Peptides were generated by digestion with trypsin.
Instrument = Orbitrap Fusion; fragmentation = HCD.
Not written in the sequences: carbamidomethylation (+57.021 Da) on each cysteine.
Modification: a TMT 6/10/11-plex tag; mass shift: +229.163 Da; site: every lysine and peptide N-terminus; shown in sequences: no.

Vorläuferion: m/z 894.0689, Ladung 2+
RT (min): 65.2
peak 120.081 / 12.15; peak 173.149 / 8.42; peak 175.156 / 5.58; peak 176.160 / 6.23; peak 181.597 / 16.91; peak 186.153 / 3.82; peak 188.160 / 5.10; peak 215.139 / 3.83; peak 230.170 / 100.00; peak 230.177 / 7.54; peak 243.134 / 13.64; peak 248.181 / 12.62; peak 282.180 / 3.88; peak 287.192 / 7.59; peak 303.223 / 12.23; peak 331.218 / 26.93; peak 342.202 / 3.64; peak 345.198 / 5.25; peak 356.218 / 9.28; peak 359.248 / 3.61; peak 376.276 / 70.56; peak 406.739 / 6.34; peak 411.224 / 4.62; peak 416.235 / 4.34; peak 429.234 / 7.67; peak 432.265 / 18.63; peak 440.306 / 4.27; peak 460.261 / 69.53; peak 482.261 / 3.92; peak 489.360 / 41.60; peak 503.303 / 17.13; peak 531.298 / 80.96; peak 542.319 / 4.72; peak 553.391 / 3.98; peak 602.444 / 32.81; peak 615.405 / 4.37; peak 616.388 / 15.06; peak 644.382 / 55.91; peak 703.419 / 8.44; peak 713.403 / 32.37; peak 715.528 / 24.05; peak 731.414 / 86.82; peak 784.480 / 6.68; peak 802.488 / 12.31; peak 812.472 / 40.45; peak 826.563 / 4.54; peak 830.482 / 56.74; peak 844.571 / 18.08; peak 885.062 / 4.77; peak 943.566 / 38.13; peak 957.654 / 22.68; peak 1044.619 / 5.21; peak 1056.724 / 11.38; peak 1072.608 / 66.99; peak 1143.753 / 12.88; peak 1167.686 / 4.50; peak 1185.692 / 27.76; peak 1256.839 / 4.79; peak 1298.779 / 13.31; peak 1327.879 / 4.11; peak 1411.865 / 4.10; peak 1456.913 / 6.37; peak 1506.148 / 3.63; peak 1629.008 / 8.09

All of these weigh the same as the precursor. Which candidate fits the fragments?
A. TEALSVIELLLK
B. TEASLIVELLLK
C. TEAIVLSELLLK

TEALSVIELLLK, labeled A.

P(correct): 0.99
Marked peaks:
  215.139 IE-CO internal
  230.170 whole tag
  243.134 IE internal
  303.223 a1
  331.218 b1
  342.202 VIE internal
  356.218 IEL internal
  359.248 y1-NH3
  376.276 y1
  429.234 SVIE internal
  432.265 a2
  460.261 b2
  489.360 y2
  503.303 a3
  531.298 b3
  602.444 y3
  616.388 a4
  644.382 b4
  703.419 a5
  713.403 b5-H2O
  715.528 y4
  731.414 b5
  802.488 a6
  812.472 b6-H2O
  826.563 y5-H2O
  830.482 b6
  844.571 y5
  885.062 precursor-H2O^2
  943.566 b7
  957.654 y6
  1044.619 a8
  1056.724 y7
  1072.608 b8
  1143.753 y8
  1167.686 b9-H2O
  1185.692 b9
  1256.839 y9
  1298.779 b10
  1327.879 y10
  1411.865 b11
  1456.913 y11